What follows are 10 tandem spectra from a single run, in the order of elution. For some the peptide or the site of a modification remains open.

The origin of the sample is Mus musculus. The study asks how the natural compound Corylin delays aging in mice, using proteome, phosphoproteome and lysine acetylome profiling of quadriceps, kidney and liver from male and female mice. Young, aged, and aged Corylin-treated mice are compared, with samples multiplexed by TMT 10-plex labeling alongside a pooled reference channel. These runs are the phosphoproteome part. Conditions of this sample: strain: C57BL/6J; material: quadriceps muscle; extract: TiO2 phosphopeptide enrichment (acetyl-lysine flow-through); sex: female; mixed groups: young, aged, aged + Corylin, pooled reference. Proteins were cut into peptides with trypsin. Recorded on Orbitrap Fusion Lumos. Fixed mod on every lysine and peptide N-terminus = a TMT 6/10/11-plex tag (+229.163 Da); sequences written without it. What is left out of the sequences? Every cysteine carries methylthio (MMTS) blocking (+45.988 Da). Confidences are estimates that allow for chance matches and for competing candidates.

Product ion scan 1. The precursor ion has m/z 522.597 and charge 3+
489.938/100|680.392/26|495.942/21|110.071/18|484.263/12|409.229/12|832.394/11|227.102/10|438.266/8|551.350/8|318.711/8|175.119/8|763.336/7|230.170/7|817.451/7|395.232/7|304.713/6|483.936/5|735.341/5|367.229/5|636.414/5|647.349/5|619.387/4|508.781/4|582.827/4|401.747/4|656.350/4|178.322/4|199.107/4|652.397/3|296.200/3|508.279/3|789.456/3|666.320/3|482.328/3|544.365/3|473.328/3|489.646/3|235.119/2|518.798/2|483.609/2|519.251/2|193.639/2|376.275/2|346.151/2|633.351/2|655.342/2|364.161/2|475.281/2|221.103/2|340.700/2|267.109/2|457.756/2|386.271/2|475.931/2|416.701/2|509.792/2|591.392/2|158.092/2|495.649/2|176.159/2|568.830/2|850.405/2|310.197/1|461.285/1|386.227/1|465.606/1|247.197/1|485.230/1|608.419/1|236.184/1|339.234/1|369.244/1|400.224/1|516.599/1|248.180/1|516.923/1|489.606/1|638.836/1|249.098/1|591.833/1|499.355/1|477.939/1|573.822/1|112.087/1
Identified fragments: 175.119 (y1 +R) | 519.251 (y4 +SQE) | 666.320 (y5 +F) | 386.271 (b1 +R) | 193.639 (b1^2) | 499.355 (b2 +I) | 636.414 (b3 +H) | 318.711 (b3^2) | 158.092 (y1-NH3) | 735.341 (y6-H3PO4) | 832.394 (y7-H3PO4) | 416.701 (y7-H3PO4^2) | 485.230 (y8-H3PO4^2) | 482.328 (b2-NH3) | 619.387 (b3-NH3) | 310.197 (b3-NH3^2) | 401.747 (b5-H3PO4^2) | 475.281 (b6-H3PO4^2) | 518.798 (b7-H3PO4^2) | 582.827 (b8-H3PO4^2) | 647.349 (b9-H3PO4^2) | 608.419 (a3) | 489.938 (precursor-H3PO4^3) | 516.599 (precursor-H2O^3) | 516.923 (precursor-NH3^3) | 235.119 (int(HP)) | 110.071 (imm(H)) | 112.087 (imm(R-NH3)) | 230.170 (cleaved tag)
Best candidate: RIHPS[Phospho]FSQER
Probability: 0.99
Alternatives: none found
Calculated monoisotopic mass: 1564.7714 Da
Taxon: Mus musculus

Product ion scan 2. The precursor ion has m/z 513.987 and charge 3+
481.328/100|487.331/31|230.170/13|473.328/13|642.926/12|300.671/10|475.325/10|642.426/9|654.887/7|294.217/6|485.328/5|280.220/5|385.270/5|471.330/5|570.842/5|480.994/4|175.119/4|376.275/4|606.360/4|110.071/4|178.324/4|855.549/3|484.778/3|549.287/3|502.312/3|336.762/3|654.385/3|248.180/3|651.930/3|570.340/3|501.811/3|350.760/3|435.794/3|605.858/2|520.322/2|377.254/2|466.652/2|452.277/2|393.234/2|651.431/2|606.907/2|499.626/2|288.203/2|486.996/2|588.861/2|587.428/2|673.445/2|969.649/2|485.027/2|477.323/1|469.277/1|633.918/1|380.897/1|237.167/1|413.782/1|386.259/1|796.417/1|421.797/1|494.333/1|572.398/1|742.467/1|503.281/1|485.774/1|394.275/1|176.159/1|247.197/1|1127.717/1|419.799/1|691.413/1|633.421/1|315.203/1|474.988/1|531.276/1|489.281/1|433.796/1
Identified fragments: 376.275 (y1 +K) | 473.328 (y2 +P) | 237.167 (y2^2) | 572.398 (y3 +V) | 673.445 (y4 +T) | 587.428 (b1 +K) | 294.217 (b1^2) | 350.760 (b2^2 +L) | 484.778 (b4^2 +S[Phospho]T) | 742.467 (y5-H3PO4) | 855.549 (y6-H3PO4) | 385.270 (b3-H3PO4^2) | 435.794 (b4-H3PO4^2) | 969.649 (b5-H3PO4) | 485.328 (b5-H3PO4^2) | 481.328 (precursor-H3PO4^3) | 230.170 (cleaved tag)
Best candidate: KLS[Phospho]TVPK
Probability: 0.98
Alternatives: none found
Calculated monoisotopic mass: 1538.9406 Da
Taxon: Mus musculus

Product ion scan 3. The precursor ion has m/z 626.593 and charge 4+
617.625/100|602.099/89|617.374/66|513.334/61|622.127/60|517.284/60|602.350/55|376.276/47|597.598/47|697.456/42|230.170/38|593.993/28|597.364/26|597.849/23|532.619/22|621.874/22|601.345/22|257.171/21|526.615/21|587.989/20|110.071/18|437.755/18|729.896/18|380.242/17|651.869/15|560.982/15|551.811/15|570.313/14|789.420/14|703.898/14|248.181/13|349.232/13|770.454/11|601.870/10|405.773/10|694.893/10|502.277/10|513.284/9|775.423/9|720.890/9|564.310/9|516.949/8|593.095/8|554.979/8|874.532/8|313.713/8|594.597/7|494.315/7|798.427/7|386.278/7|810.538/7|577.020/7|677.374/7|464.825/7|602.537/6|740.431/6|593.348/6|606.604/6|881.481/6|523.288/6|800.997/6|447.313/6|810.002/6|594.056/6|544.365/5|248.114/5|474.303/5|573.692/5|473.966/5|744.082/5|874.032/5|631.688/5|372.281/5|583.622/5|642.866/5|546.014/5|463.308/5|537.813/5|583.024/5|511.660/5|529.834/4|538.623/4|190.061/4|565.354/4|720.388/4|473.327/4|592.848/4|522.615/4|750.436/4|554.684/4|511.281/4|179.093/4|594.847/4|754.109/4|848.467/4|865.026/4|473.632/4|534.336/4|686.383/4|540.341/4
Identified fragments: 376.276 (y1 +K) | 513.334 (y2 +H) | 257.171 (y2^2) | 313.713 (y3^2 +I) | 697.456 (y4 +A) | 349.232 (y4^2) | 810.538 (y5 +L) | 405.773 (y5^2) | 474.303 (y6^2 +H) | 380.242 (b3^2 +KGD) | 437.755 (b4^2 +D) | 502.277 (b5^2 +E) | 551.811 (b6^2 +V) | 601.345 (b7^2 +V) | 651.869 (b8^2 +T) | 642.866 (b8-H2O^2) | 686.383 (b9-H3PO4^2) | 729.896 (b10-H3PO4^2) | 798.427 (b11-H3PO4^2) | 602.099 (precursor-H3PO4^4) | 110.071 (imm(H)) | 230.170 (cleaved tag) | 602.350 (precursor-H3PO4^4 13C)
Best candidate: KGDDEVVTS[Phospho]SHLAIHK
Probability: 0.55
Alternatives: KGDDEVVTSS[Phospho]HLAIHK, 0.25; KGDDEVVT[Phospho]SSHLAIHK, 0.15
The doubt is over which residue is modified.
Taxon: Mus musculus

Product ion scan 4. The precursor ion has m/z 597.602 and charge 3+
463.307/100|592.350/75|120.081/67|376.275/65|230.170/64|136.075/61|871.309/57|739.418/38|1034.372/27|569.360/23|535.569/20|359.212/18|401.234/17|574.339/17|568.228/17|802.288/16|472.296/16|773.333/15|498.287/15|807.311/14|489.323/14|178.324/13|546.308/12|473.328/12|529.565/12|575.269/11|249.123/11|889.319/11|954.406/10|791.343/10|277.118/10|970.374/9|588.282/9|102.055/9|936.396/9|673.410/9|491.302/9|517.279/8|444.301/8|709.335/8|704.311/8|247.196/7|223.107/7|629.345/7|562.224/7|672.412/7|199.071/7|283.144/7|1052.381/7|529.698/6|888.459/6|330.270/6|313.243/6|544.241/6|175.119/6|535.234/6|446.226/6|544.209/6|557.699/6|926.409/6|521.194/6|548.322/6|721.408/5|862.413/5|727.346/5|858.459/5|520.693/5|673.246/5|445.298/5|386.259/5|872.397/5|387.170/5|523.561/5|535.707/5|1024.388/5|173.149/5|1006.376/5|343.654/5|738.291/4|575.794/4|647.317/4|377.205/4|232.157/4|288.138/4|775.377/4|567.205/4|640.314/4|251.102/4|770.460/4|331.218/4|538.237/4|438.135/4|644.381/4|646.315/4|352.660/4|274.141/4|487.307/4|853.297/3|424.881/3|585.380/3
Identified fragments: 376.275 (y1 +K) | 463.307 (y2 +S) | 232.157 (y2^2) | 592.350 (y3 +E) | 739.418 (y4 +F) | 377.205 (b1 +M[Oxidation]) | 673.246 (b3 +S[Phospho]E) | 802.288 (b4 +E) | 889.319 (b5 +S) | 1052.381 (b6 +Y) | 445.298 (y2-H2O) | 574.339 (y3-H2O) | 721.408 (y4-H2O) | 446.226 (b2-H3PO4) | 575.269 (b3-H3PO4) | 704.311 (b4-H3PO4) | 738.291 (b4-CH4SO) | 791.343 (b5-H3PO4) | 871.309 (b5-H2O) | 954.406 (b6-H3PO4) | 1034.372 (b6-H2O) | 1024.388 (a6) | 223.107 (int(SY-CO)) | 249.123 (int(FE-CO)) | 251.102 (int(SY)) | 277.118 (int(FE)) | 102.055 (imm(E)) | 120.081 (imm(F)) | 136.075 (imm(Y)) | 230.170 (cleaved tag)
Best candidate: M[Oxidation]S[Phospho]EESYFESK
Probability: 0.99
Alternatives: none found
Calculated monoisotopic mass: 1789.7887 Da
Taxon: Mus musculus

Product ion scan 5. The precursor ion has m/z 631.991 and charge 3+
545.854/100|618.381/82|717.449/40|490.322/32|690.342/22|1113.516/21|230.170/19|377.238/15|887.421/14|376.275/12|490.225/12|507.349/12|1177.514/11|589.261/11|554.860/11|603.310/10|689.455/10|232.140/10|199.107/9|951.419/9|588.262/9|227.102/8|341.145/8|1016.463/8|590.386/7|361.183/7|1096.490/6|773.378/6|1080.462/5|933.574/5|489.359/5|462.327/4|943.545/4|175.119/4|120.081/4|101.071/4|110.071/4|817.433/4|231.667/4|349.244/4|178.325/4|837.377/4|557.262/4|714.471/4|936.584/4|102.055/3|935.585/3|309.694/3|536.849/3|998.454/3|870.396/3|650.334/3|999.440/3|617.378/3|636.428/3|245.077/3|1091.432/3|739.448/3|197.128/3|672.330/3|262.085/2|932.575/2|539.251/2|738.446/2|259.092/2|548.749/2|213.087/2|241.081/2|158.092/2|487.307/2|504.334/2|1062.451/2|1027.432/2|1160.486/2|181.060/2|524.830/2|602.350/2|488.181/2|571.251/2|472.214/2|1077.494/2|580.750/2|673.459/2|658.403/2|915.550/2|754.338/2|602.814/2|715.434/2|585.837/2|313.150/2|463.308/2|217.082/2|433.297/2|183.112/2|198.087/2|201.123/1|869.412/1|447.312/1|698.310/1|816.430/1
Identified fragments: 175.119 (y1 +R) | 232.140 (y2 +G) | 361.183 (y3 +E) | 490.225 (y4 +E) | 603.310 (y5 +I) | 690.342 (y6 +S) | 837.377 (y7 +M[Oxidation]) | 951.419 (y8 +N) | 1080.462 (y9 +E) | 1177.514 (y10 +P) | 589.261 (y10^2) | 377.238 (b1 +F) | 490.322 (b2 +I) | 618.381 (b3 +Q) | 717.449 (b4 +V) | 943.545 (b6 +PE) | 158.092 (y1-NH3) | 472.214 (y4-H2O) | 672.330 (y6-H2O) | 773.378 (y7-CH4SO) | 887.421 (y8-CH4SO) | 1016.463 (y9-CH4SO) | 1062.451 (y9-H2O) | 1113.516 (y10-CH4SO) | 1160.486 (y10-NH3) | 557.262 (y10-CH4SO^2) | 580.750 (y10-NH3^2) | 349.244 (a1) | 462.327 (a2) | 590.386 (a3) | 689.455 (a4) | 915.550 (a6) | 183.112 (int(SI-H2O)) | 197.128 (int(VP)) | 199.107 (int(PE-CO)) | 201.123 (int(SI)) | 227.102 (int(PE)) | 241.081 (int(EE-H2O)) | 259.092 (int(EE)) | 262.085 (int(NM[Oxidation])) | 341.145 (int(PEN)) | 488.181 (int(PENM[Oxidation])) | 101.071 (imm(Q)) | 102.055 (imm(E)) | 120.081 (imm(F)) | 230.170 (cleaved tag)
Best candidate: FIQVPENM[Oxidation]SIEEGR
Probability: 0.99
Alternatives: none found
Calculated monoisotopic mass: 1892.9505 Da
Taxon: Mus musculus

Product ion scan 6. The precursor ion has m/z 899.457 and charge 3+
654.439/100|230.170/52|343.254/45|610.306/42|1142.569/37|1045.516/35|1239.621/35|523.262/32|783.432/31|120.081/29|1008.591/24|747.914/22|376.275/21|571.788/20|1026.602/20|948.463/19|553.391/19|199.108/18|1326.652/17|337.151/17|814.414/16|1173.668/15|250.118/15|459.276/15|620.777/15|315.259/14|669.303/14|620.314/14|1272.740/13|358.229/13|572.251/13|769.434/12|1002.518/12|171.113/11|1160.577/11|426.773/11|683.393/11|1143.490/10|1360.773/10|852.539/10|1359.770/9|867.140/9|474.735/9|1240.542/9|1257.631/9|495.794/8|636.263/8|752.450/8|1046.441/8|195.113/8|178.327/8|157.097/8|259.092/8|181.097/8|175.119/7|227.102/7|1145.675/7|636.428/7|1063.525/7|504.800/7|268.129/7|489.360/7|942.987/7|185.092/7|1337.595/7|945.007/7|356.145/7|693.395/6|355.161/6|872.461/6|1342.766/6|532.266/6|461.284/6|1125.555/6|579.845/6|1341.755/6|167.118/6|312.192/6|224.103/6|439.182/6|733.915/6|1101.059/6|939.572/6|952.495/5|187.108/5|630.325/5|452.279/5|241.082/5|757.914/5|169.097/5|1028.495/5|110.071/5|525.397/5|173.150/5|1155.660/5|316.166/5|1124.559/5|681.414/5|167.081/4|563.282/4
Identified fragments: 175.119 (y1 +R) | 610.306 (y5) | 1046.441 (y9) | 1143.490 (y10 +P) | 572.251 (y10^2) | 1240.542 (y11 +P) | 620.777 (y11^2) | 1337.595 (y12 +P) | 669.303 (y12^2) | 343.254 (b1 +I) | 553.391 (b3 +PI) | 654.439 (b4 +T) | 852.539 (b6 +PT) | 939.572 (b7 +S) | 1026.602 (b8 +S) | 1173.668 (b9 +F) | 1272.740 (b10 +V) | 1359.770 (b11 +S) | 948.463 (y9-H3PO4) | 474.735 (y9-H3PO4^2) | 1045.516 (y10-H3PO4) | 523.262 (y10-H3PO4^2) | 1142.569 (y11-H3PO4) | 571.788 (y11-H3PO4^2) | 1239.621 (y12-H3PO4) | 620.314 (y12-H3PO4^2) | 1326.652 (y13-H3PO4) | 636.428 (b4-H2O) | 1008.591 (b8-H2O) | 1155.660 (b9-H2O) | 1341.755 (b11-H2O) | 315.259 (a1) | 525.397 (a3) | 1145.675 (a9) | 157.097 (int(SP-CO)) | 167.081 (int(SP-H2O)) | 167.118 (int(PP-CO)) | 169.097 (int(VS-H2O)) | 171.113 (int(TP-CO)) | 181.097 (int(TP-H2O)) | 185.092 (int(SP)) | 187.108 (int(VS)) | 195.113 (int(PP)) | 199.108 (int(TP)) | 312.192 (int(PIT)) | 110.071 (imm(H)) | 120.081 (imm(F)) | 230.170 (cleaved tag) | 1342.766 (b11-H2O 13C) | 1360.773 (b11 13C)
Best candidate: IPITPTSSFVSPPPPTAS[Phospho]PHSNR
Probability: 0.95
Alternatives: IPITPTSSFVSPPPPT[Phospho]ASPHSNR, 0.05
The doubt is over which residue is modified.
Calculated monoisotopic mass: 2695.3574 Da
Taxon: Mus musculus

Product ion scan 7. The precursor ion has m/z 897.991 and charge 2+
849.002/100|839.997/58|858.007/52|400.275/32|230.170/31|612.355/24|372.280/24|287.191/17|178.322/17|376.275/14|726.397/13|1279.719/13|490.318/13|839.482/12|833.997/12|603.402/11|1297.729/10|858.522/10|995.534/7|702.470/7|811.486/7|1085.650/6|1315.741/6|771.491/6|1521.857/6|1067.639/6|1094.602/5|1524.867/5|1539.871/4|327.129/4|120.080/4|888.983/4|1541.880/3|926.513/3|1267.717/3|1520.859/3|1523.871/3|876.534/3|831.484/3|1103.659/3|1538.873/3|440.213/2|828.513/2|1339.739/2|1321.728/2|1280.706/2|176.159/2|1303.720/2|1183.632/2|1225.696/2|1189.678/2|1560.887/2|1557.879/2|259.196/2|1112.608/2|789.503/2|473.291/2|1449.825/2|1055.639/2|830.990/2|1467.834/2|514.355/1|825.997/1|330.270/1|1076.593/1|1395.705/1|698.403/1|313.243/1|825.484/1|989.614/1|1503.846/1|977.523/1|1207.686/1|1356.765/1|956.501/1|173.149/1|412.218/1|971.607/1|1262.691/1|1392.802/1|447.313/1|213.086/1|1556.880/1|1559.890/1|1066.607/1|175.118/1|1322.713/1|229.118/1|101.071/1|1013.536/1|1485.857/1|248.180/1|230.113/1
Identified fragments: 376.275 (y1 +K) | 490.318 (y2 +N) | 603.402 (y3 +L) | 702.470 (y4 +V) | 956.501 (y6 +SS[Phospho]) | 1183.632 (y8 +NI) | 1395.705 (y10 +PD) | 287.191 (b1 +G) | 400.275 (b2 +L) | 612.355 (b4 +PD) | 726.397 (b5 +N) | 839.482 (b6 +I) | 926.513 (b7 +S) | 473.291 (y2-NH3) | 771.491 (y5-H3PO4) | 858.522 (y6-H3PO4) | 971.607 (y7-H3PO4) | 1085.650 (y8-H3PO4) | 1297.729 (y10-H3PO4) | 995.534 (b8-H3PO4) | 1094.602 (b9-H3PO4) | 1207.686 (b10-H3PO4) | 1321.728 (b11-H3PO4) | 259.196 (a1) | 372.280 (a2) | 698.403 (a5) | 811.486 (a6) | 849.002 (precursor-H3PO4^2) | 888.983 (precursor-H2O^2) | 213.086 (int(PD)) | 327.129 (int(PDN)) | 440.213 (int(LPDN)) | 230.170 (cleaved tag)
Best candidate: GLPDNISS[Phospho]VLNK
Probability: 0.90
Alternatives: GLPDNIS[Phospho]SVLNK, 0.05
The doubt is over which residue is modified.
Calculated monoisotopic mass: 1793.9694 Da
Taxon: Mus musculus

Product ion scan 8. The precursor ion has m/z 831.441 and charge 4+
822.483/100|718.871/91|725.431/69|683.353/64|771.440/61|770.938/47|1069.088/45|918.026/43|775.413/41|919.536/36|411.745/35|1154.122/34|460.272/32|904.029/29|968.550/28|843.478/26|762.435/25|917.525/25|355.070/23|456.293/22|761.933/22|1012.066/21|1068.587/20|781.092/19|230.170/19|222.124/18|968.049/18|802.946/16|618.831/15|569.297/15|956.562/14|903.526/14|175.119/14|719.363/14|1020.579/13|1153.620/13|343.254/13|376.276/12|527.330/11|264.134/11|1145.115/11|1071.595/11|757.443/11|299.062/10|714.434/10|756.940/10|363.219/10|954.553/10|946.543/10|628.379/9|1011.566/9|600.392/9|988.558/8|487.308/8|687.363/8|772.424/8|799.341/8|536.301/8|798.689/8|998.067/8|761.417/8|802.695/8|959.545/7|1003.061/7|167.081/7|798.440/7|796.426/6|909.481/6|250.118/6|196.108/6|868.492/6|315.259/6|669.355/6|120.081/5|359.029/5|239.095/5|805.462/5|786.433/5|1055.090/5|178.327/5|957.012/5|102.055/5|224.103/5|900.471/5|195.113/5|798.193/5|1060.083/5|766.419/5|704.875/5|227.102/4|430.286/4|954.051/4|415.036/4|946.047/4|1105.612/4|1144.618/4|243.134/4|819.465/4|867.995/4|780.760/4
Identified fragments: 175.119 (y1 +R) | 456.293 (y4 +PLA) | 527.330 (y5 +A) | 628.379 (y6 +T) | 725.431 (y7 +P) | 363.219 (y7^2) | 822.483 (y8 +P) | 411.745 (y8^2) | 919.536 (y9 +P) | 460.272 (y9^2) | 343.254 (b1 +L) | 430.286 (b2 +S) | 487.308 (b3 +G) | 600.392 (b4 +I) | 714.434 (b5 +N) | 843.478 (b6 +E) | 956.562 (b7 +I) | 770.938 (b12^2) | 819.465 (b13^2 +P) | 867.995 (b14^2 +P) | 917.525 (b15^2 +V) | 968.049 (b16^2 +T) | 1011.566 (b17^2 +S) | 1068.587 (b18^2 +N) | 805.462 (y8-NH3) | 988.558 (y10-H3PO4) | 761.933 (b12-H2O^2) | 1003.061 (b17-NH3^2) | 1153.620 (b20-H3PO4^2) | 315.259 (a1) | 195.113 (int(PP)) | 243.134 (int(EI)) | 102.055 (imm(E)) | 120.081 (imm(F)) | 230.170 (cleaved tag) | 762.435 (b12-H2O^2 13C) | 771.440 (b12^2 13C) | 868.492 (b14^2 13C) | 918.026 (b15^2 13C) | 968.550 (b16^2 13C) | 1012.066 (b17^2 13C) | 1069.088 (b18^2 13C) | 1154.122 (b20-H3PO4^2 13C)
Best candidate: LSGINEIPRPFSPPVTSNTS[Phospho]PPPTAPLAR
Probability: 0.95
Alternatives: none found
Calculated monoisotopic mass: 3321.7325 Da
Taxon: Mus musculus

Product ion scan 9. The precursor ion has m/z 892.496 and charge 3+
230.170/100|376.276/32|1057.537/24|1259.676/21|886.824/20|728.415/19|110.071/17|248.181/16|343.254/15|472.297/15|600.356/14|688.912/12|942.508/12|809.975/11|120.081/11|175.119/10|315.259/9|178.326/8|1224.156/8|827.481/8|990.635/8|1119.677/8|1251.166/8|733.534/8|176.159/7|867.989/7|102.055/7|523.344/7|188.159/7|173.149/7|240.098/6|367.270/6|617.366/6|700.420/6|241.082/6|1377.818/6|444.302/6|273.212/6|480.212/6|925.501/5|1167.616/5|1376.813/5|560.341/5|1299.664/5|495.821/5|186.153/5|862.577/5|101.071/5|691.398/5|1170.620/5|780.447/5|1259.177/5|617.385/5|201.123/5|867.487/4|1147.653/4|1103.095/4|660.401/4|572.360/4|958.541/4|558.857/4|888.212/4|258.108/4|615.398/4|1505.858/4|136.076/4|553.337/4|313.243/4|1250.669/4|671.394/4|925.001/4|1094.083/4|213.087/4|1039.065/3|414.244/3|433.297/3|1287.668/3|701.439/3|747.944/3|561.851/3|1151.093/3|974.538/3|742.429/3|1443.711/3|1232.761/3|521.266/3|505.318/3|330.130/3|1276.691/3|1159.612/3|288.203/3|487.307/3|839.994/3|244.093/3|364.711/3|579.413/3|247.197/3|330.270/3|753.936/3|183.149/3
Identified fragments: 376.276 (y1 +K) | 733.534 (y2 +K) | 367.270 (y2^2) | 862.577 (y3 +E) | 990.635 (y4 +Q) | 495.821 (y4^2) | 1119.677 (y5 +E) | 560.341 (y5^2) | 1232.761 (y6 +L) | 660.401 (y7^2 +S) | 1376.813 (y8 +G) | 688.912 (y8^2) | 1505.858 (y9 +E) | 809.975 (y10^2 +L) | 867.487 (y11^2 +D) | 925.001 (y12^2 +D) | 974.538 (y13^2 +V) | 343.254 (b1 +L) | 472.297 (b2 +E) | 600.356 (b3 +Q) | 728.415 (b4 +Q) | 827.481 (b5 +V) | 942.508 (b6 +D) | 1057.537 (b7 +D) | 1170.620 (b8 +L) | 1299.664 (b9 +E) | 1443.711 (b11 +GS) | 487.307 (y4-NH3^2) | 1094.083 (y15-NH3^2) | 315.259 (a1) | 444.302 (a2) | 572.360 (a3) | 700.420 (a4) | 886.824 (precursor-NH3^3) | 330.130 (int(VDD)) | 101.071 (imm(Q)) | 102.055 (imm(E)) | 230.170 (cleaved tag) | 867.989 (y11^2 13C) | 925.501 (y12^2 13C) | 1377.818 (y8 13C)
Best candidate: LEQQVDDLEGSLEQEKK
Probability: 0.99
Alternatives: none found
Calculated monoisotopic mass: 2674.4634 Da

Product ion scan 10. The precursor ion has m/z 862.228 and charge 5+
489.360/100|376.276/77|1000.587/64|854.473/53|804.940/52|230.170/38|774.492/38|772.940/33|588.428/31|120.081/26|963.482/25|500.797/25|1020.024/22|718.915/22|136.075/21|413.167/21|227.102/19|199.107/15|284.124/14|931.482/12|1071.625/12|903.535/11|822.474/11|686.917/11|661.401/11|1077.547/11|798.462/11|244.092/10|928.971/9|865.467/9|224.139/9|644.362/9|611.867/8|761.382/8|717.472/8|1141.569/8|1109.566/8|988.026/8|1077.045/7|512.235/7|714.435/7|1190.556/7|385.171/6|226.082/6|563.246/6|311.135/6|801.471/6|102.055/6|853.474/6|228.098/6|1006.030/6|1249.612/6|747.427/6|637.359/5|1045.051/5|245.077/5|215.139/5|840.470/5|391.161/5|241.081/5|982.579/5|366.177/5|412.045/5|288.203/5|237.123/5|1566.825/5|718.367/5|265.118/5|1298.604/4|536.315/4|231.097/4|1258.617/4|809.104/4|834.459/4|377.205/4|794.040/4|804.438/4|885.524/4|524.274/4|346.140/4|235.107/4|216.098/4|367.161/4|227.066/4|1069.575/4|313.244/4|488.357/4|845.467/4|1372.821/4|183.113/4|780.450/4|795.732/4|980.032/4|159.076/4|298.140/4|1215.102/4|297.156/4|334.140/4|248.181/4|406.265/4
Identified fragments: 376.276 (y1 +K) | 489.360 (y2 +L) | 588.428 (y3 +V) | 717.472 (y4 +E) | 774.492 (y5 +G) | 903.535 (y6 +E) | 1000.587 (y7 +P) | 500.797 (y7^2) | 1071.625 (y8 +A) | 536.315 (y8^2) | 377.205 (b1 +M[Oxidation]) | 524.274 (b2 +F) | 637.359 (b3 +I) | 865.467 (b5 +ID) | 611.867 (b6^2 +K) | 661.401 (b7^2 +V) | 718.915 (b8^2 +D) | 747.427 (b9^2 +G) | 804.940 (b10^2 +D) | 854.473 (b11^2 +V) | 928.971 (b12^2 +C) | 1190.556 (b16^2) | 885.524 (y6-H2O) | 982.579 (y7-H2O) | 1077.547 (y18-NH3^2) | 801.471 (b5-CH4SO) | 1372.821 (b8-CH4SO) | 845.467 (b11-H2O^2) | 963.482 (b13-H3PO4^2) | 1020.024 (b14-H3PO4^2) | 1077.045 (b15-H3PO4^2) | 1141.569 (b16-H3PO4^2) | 1215.102 (b17-H3PO4^2) | 1258.617 (b18-H3PO4^2) | 1298.604 (b18-H2O^2) | 159.076 (int(TG)) | 199.107 (int(PE-CO)) | 215.139 (int(IT)) | 216.098 (int(NE-CO)) | 226.082 (int(NE-H2O)) | 227.102 (int(PE)) | 235.107 (int(FS)) | 237.123 (int(TY-CO)) | 244.092 (int(NE)) | 265.118 (int(TY)) | 284.124 (int(PEG)) | 298.140 (int(APE)) | 391.161 (int(NEF)) | 413.167 (int(PEGE)) | 512.235 (int(PEGEV)) | 102.055 (imm(E)) | 120.081 (imm(F)) | 136.075 (imm(Y)) | 230.170 (cleaved tag)
Best candidate: M[Oxidation]FIIDKVDGDVCS[Phospho]LNEFSITGSTYAPEGEVLK
Probability: 0.99
Alternatives: none found
Calculated monoisotopic mass: 4306.1109 Da
Taxon: Mus musculus